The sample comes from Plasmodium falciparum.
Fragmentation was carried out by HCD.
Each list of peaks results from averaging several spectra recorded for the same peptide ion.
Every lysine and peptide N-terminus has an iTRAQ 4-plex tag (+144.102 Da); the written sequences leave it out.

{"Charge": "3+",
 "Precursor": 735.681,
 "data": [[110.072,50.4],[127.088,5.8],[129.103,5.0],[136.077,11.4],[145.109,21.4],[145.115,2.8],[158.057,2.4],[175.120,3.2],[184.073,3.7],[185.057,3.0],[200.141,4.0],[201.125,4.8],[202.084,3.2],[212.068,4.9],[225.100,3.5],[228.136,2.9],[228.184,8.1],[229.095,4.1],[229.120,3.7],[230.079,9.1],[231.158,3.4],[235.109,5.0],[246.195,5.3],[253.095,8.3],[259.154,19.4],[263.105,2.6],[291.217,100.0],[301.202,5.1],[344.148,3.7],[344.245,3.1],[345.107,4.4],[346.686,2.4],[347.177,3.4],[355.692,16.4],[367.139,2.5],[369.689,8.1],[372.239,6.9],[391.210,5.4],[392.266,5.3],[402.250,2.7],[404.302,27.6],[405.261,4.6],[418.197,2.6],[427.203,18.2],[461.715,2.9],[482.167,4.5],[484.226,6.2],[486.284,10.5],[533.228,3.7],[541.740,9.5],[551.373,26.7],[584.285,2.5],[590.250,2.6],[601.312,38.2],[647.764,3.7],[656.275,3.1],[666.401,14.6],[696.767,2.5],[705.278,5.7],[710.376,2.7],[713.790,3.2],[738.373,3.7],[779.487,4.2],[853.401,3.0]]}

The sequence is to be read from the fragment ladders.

Precursor record: m/z 735.681 | charge 3+ | neutral mass 2204.021 Da.

Stepping through the y ions from the C-terminus, beginning from water plus a proton (19.018):
y1 291.217: +272.199 = K(+144.10)
y2 404.302: +113.085 = L/I
y3 551.373: +147.071 = F
y4 666.401: +115.028 = D
y5 779.487: +113.086 = L/I
Spacing between the final y ion and MH+: 1425.54 = a stretch that the mass alone does not identify

The b ladder begins at 1.007 (a proton) and is read from the N-terminus:
b1 259.154: +258.147 = N with the terminal +144.10
b2 372.239: +113.085 = L/I
b3 486.284: +114.045 = N
b4 601.312: +115.028 = D
b5 738.373: +137.061 = H
b6 853.401: +115.028 = D

Joining the ladders at b 853.401 and y 779.487: 573.15 = a stretch that the mass alone does not identify

So far the sequence reads NLNDHD<573.15>LDFLK, with masses in place of the unread parts. L stands for leucine or isoleucine, which have the same mass.

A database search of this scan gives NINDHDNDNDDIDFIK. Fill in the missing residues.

The gap of 573.15 is NDNDD, calculated 573.167.
Whole peptide: calculated 2204.023 Da, measured 2204.021.

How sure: high
Identified fragments:
291.217 y1
110.072 immonium H
601.312 b4
404.302 y2
551.373 y3
145.109 whole tag
259.154 b1
427.203 b6(2+)
666.401 y4
486.284 b3
541.740 b8(2+)
230.079 internal-ND
253.095 internal-DH
369.689 b5(2+)
372.239 b2
484.226 b7(2+)
705.278 b11-NH3(2+)
235.109 internal-DF-CO
201.125 internal-DI-CO
482.167 internal-NDHD
345.107 internal-DND
779.487 y5
200.141 internal-IN-CO
533.228 b8-NH3(2+)
229.120 internal-DI
647.764 b10-NH3(2+)
344.148 internal-DDI
738.373 b5
225.100 internal-DH-CO
231.158 a1
713.790 b11(2+)
202.084 internal-ND-CO
656.275 b10(2+)
344.245 a2
853.401 b6
228.136 internal-IN
710.376 a5
418.197 b6-H2O(2+)
263.105 internal-DF
590.250 b9-NH3(2+)
584.285 b4-NH3
367.139 internal-NDH